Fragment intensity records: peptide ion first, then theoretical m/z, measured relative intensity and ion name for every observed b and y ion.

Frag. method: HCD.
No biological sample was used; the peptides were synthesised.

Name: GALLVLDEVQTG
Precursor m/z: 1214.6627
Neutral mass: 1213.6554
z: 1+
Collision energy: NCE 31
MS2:
	[242.150, 610] [b3]
	[305.146, 80] [y3]
	[355.234, 1000] [b4]
	[454.302, 900] [b5]
	[567.386, 240] [b6]
	[682.413, 150] [b7]
	[811.456, 390] [b8]
	[910.524, 140] [b9]
	[1038.583, 30] [b10]

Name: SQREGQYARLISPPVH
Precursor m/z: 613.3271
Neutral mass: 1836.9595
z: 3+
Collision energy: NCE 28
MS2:
	[156.077, 893] [y1]
	[449.251, 71] [y4]
	[695.365, 322] [b12^2]
	[792.418, 36] [b14^2]
	[841.952, 1000] [b15^2]

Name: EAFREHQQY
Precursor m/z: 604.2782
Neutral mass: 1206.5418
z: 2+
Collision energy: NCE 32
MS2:
	[182.081, 150] [y1]
	[201.087, 60] [b2]
	[310.140, 130] [y2]
	[385.683, 140] [b6^2]
	[438.198, 50] [y3]
	[449.712, 810] [b7^2]
	[504.257, 130] [b4]
	[513.741, 690] [b8^2]
	[539.757, 70] [y8^2]
	[575.257, 50] [y4]
	[633.299, 180] [b5]
	[704.300, 20] [y5]
	[770.358, 1000] [b6]
	[860.401, 60] [y6]
	[898.417, 620] [b7]
	[1007.469, 100] [y7]
	[1026.475, 30] [b8]
	[1078.506, 20] [y8]

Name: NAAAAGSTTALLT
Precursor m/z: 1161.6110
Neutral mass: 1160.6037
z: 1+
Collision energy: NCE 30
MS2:
	[186.087, 333] [b2]
	[257.124, 1000] [b3]
	[328.162, 965] [b4]
	[399.199, 860] [b5]
	[456.220, 579] [b6]
	[543.252, 438] [b7]
	[745.348, 526] [b9]
	[816.385, 719] [b10]
	[929.469, 719] [b11]
	[1042.553, 175] [b12]

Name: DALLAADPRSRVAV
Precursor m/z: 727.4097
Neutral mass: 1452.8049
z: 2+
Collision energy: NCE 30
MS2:
	[187.071, 20] [b2]
	[300.155, 80] [b3]
	[392.743, 1000] [y7^2]
	[413.239, 40] [b4]
	[484.277, 30] [b5]
	[555.314, 10] [b6]
	[583.817, 20] [b11^2]
	[668.870, 20] [b13^2]
	[669.896, 150] [y13^2]
	[784.479, 110] [y7]

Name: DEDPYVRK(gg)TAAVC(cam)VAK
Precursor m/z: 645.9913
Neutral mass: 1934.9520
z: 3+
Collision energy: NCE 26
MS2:
	[147.113, 10] [y1]
	[218.150, 20] [y2]
	[245.077, 240] [b2]
	[360.104, 170] [b3]
	[457.157, 10] [b4]
	[477.249, 20] [y4]
	[559.267, 10] [b8^2]
	[576.317, 30] [y5]
	[609.343, 110] [y10^2]
	[620.220, 10] [b5]
	[647.354, 70] [y6]
	[658.877, 80] [y11^2]
	[718.392, 70] [y7]
	[719.288, 20] [b6]
	[740.409, 100] [y12^2]
	[788.935, 1000] [y13^2]
	[819.439, 30] [y8]
	[846.448, 460] [y14^2]

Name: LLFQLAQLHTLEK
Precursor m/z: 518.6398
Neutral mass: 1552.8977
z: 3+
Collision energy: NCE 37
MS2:
	[147.113, 483] [y1]
	[227.175, 845] [b2]
	[370.719, 34] [y6^2]
	[374.244, 34] [b3]
	[434.748, 52] [y7^2]
	[470.267, 241] [y8^2]
	[490.287, 604] [y4]
	[502.302, 52] [b4]
	[526.809, 207] [y9^2]
	[590.838, 34] [y10^2]
	[615.386, 69] [b5]
	[627.346, 811] [y5]
	[664.372, 414] [y11^2]
	[740.430, 621] [y6]
	[868.489, 345] [y7]
	[939.526, 1000] [y8]
	[1052.610, 828] [y9]
	[1180.668, 69] [y10]

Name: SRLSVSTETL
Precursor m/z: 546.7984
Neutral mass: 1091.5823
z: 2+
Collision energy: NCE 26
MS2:
	[132.102, 190] [y1]
	[233.150, 520] [y2]
	[244.140, 20] [b2]
	[362.192, 20] [y3]
	[430.727, 60] [b8^2]
	[444.257, 30] [b4]
	[463.240, 80] [y4]
	[481.251, 210] [b9^2]
	[543.325, 200] [b5]
	[550.272, 20] [y5]
	[630.357, 150] [b6]
	[731.405, 230] [b7]
	[860.447, 1000] [b8]
	[961.495, 320] [b9]

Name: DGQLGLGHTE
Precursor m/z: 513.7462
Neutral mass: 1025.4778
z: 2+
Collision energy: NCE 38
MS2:
	[148.060, 340] [y1]
	[173.056, 710] [b2]
	[249.108, 180] [y2]
	[301.114, 1000] [b3]
	[386.167, 400] [y3]
	[414.198, 60] [b4]
	[443.188, 420] [y4]
	[556.273, 170] [y5]
	[613.294, 780] [y6]
	[726.378, 300] [y7]

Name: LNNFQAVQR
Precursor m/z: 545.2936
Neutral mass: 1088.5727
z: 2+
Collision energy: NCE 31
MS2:
	[175.119, 160] [y1]
	[228.134, 670] [b2]
	[303.178, 300] [y2]
	[342.177, 270] [b3]
	[374.709, 50] [y6^2]
	[402.246, 290] [y3]
	[473.283, 800] [y4]
	[488.752, 60] [y8^2]
	[489.246, 150] [b4]
	[601.342, 950] [y5]
	[748.410, 610] [y6]
	[862.453, 1000] [y7]
	[976.496, 240] [y8]

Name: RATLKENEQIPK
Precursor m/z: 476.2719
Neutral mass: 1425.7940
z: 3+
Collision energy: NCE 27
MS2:
	[147.113, 130] [y1]
	[228.146, 20] [b2]
	[244.166, 1000] [y2]
	[285.690, 20] [b5^2]
	[329.193, 90] [b3]
	[350.211, 180] [b6^2]
	[357.250, 70] [y3]
	[407.233, 60] [b7^2]
	[429.222, 30] [y7^2]
	[442.277, 480] [b4]
	[471.754, 110] [b8^2]
	[485.308, 70] [y4]
	[493.269, 70] [y8^2]
	[535.783, 360] [b9^2]
	[570.372, 190] [b5]
	[592.325, 690] [b10^2]
	[614.351, 70] [y5]
	[635.854, 10] [y11^2]
	[640.852, 80] [b11^2]
	[699.415, 60] [b6]
	[728.394, 170] [y6]
	[813.458, 20] [b7]
	[857.436, 150] [y7]
	[942.500, 20] [b8]
	[1070.559, 20] [b9]